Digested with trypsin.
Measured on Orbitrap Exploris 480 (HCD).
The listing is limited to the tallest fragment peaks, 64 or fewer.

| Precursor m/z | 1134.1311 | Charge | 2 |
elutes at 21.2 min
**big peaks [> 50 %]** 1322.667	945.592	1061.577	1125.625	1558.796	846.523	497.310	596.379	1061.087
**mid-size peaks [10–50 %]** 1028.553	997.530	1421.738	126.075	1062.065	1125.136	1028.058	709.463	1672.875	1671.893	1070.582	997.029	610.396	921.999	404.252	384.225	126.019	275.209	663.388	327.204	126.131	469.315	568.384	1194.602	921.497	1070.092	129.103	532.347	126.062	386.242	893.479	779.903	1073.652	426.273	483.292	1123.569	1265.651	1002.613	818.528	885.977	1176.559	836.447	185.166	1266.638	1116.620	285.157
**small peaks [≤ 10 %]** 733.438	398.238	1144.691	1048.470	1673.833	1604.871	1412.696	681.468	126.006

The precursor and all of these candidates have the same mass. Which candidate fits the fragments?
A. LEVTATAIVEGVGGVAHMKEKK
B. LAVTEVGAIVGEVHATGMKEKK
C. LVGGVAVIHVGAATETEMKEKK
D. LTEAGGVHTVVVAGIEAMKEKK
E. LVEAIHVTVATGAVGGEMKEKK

Option C: LVGGVAVIHVGAATETEMKEKK. Ion types: b and y; matched: 7 for A, 7 for B, 29 for C, 7 for D and 8 for E.

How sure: 99%
Fragment assignments:
| m/z | ion |
|---|---|
| 275.209 | y2 |
| 404.252 | y3 |
| 532.347 | y4 |
| 663.388 | y5 |
| 893.479 | y7 |
| 1123.569 | y9 |
| 1194.602 | y10 |
| 1265.651 | y11 |
| 1322.667 | y12 |
| 1421.738 | y13 |
| 1558.796 | y14 |
| 779.903 | y14^2 |
| 1671.893 | y15 |
| 836.447 | y15^2 |
| 885.977 | y16^2 |
| 921.497 | y17^2 |
| 1028.058 | y20^2 |
| 327.204 | b4 |
| 426.273 | b5 |
| 497.310 | b6 |
| 596.379 | b7 |
| 709.463 | b8 |
| 846.523 | b9 |
| 945.592 | b10 |
| 1002.613 | b11 |
| 1073.652 | b12 |
| 1144.691 | b13 |
| 1604.871 | b17 |
| 997.029 | b20^2 |
| 129.103 | y1-H2O |
| 386.242 | y3-H2O |
| 185.166 | a2 |
| 469.315 | a6 |
| 568.384 | a7 |
| 681.468 | a8 |
| 818.528 | a9 |
| 1125.625 | precursor-NH3^2 |
| 285.157 | internal-GGVA |
| 921.999 | y17^2 13C |
| 997.530 | b20^2 13C |
| 1028.553 | y20^2 13C |